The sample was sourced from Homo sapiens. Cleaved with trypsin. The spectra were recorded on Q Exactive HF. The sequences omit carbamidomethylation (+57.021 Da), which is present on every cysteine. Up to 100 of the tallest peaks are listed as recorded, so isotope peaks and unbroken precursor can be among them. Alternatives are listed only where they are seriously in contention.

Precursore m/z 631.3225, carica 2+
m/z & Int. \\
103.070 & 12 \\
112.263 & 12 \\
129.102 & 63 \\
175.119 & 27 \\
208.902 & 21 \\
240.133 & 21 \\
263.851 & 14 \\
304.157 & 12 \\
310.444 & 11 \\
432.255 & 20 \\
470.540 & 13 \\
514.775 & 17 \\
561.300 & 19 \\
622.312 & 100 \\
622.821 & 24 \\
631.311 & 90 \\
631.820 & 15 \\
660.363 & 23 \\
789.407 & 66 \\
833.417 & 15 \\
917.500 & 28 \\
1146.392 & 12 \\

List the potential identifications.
{"ESQKEVEKER": "99%"}

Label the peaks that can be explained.
precursor-H2O 2+ 622.312, y6 789.407, y7 917.500, y1 175.119, y5 660.363, y3 432.255, y4 561.300, y8-NH3 2+ 514.775, y2 304.157